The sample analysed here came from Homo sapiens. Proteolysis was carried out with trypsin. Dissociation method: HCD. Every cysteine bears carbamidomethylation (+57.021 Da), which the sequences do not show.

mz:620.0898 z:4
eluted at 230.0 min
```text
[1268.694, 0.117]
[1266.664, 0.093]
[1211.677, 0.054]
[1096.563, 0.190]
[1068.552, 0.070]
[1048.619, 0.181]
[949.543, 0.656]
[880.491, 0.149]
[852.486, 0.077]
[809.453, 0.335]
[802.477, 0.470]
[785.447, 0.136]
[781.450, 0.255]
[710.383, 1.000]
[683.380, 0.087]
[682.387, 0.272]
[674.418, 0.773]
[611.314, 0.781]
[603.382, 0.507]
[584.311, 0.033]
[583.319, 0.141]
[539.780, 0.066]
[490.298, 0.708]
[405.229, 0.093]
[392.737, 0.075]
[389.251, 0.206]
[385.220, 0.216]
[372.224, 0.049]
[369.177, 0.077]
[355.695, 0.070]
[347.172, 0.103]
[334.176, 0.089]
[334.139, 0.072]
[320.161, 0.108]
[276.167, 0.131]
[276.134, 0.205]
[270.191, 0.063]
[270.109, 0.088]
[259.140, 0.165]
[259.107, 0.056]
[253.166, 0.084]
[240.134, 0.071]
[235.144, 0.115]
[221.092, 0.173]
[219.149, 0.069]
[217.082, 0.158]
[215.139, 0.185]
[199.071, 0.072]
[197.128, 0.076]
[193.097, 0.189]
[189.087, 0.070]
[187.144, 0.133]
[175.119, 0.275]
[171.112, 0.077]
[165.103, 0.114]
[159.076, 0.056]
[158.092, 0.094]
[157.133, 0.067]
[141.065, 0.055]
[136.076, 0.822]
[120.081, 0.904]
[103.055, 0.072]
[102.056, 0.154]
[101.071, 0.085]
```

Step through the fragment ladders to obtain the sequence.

The precursor at m/z 620.0898, charge 4+, has a neutral mass of 2476.330 Da.

y series (read from the C-terminus; start 19.018, water plus a proton):
y1 175.119: +156.101 = R
y2 276.167: +101.048 = T
y3 389.251: +113.084 = L/I
y4 490.298: +101.047 = T
y5 603.382: +113.084 = L/I
y6 674.418: +71.036 = A
y7 802.477: +128.059 = Q
y8 949.543: +147.066 = F
y9 1048.619: +99.076 = V
y10 1211.677: +163.058 = Y
y11 1268.694: +57.017 = G
From the last y ion to the intact peptide (MH+): 1208.64 = a gap that this step does not resolve

The b series goes from the N-terminus, and its starting value is a proton (1.007):
b2 270.191: +269.184 = perhaps L/I + R (order unknown)
b3 385.220: +115.029 = D
b5 611.314: +226.094 = perhaps E + P (order unknown)
b6 710.383: +99.069 = V
b7 809.453: +99.070 = V
b8 880.491: +71.038 = A
b10 1096.563: +216.072 = perhaps D + T, or E + S (order unknown)
b12 1266.664: +170.101 = perhaps A + V, or G + L/I (order unknown)

Joining the ladders at b 1096.563 and y 1268.694: 113.09 = L/I

These singly charged ions give only part of the sequence: <gap 269.184>D<gap 226.094>VVA<gap 216.072>LGYVFQALTLTR. L stands for leucine or isoleucine, which have the same mass.

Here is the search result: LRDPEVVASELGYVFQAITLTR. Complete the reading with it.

LR weighs 269.185, for the gap of 269.184.
PE weighs 226.095, for the gap of 226.094.
SE weighs 216.075, for the gap of 216.072.
The peptide's calculated mass is 2476.333 Da.

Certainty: almost certain
Peak assignments: {"101.07": "imm. Q", "102.06": "imm. E", "120.08": "imm. F", "136.08": "imm. Y", "141.07": "internal AS-H2O", "158.09": "y1-NH3", "159.08": "internal AS", "171.11": "internal VA", "175.12": "y1", "187.14": "internal IT-CO", "189.09": "internal SE-CO", "193.10": "internal GY-CO", "197.13": "internal IT-H2O", "199.07": "internal SE-H2O", "215.14": "internal IT", "217.08": "internal SE", "221.09": "internal GY", "253.17": "b2-NH3", "259.14": "y2-NH3", "270.19": "b2", "276.13": "internal FQ", "276.17": "y2", "320.16": "internal GYV", "334.18": "internal LGY", "347.17": "internal FQA", "355.70": "b6++", "372.22": "y3-NH3", "385.22": "b3", "389.25": "y3", "392.74": "y7-H2O++", "405.23": "b7++", "490.30": "y4", "539.78": "b10-H2O++", "583.32": "a5", "603.38": "y5", "611.31": "b5", "674.42": "y6", "682.39": "y12-H2O++", "710.38": "b6", "785.45": "y7-NH3", "802.48": "y7", "809.45": "b7", "880.49": "b8", "949.54": "y8", "1048.62": "y9", "1096.56": "b10", "1211.68": "y10", "1266.66": "b12", "1268.69": "y11"}